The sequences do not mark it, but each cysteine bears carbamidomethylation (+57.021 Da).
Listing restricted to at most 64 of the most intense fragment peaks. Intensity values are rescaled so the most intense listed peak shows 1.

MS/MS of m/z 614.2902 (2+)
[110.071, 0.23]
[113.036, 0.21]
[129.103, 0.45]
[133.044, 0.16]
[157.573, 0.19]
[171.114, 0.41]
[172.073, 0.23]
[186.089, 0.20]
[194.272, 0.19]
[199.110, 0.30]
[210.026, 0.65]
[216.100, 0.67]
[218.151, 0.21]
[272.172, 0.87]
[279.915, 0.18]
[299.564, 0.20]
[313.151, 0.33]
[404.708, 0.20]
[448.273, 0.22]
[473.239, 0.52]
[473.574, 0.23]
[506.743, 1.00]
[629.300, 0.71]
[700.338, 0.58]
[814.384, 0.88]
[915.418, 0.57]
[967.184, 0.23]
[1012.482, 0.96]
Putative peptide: TNPTNAGGNEPR [secure, 99%]
Modified residues: none
Calculated mass: 1226.5640 Da
Bond coverage: 6 of 11
Protein match: HTH La-type RNA-binding domain-containing protein (AXG93_3932s1120, A0A176VHF9)
Measured neutral mass: 1226.566 Da
Order taken from the database: T1-N2, G7-E10, P11-R12
Ion assignments:
y2 +PR 272.172
y6 629.300
y7 +A 700.338
y8 +N 814.384
y10 +PT 1012.482
y10(2+) 506.743
b2 +TN 216.100
b3 +P 313.151
int(GN) 172.073
int(NA) 186.089

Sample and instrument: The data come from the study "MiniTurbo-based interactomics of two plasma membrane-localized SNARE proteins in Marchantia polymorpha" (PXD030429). The sample material stems from Marchantia polymorpha. Protease: trypsin. Instrument = Q Exactive; fragmentation = HCD.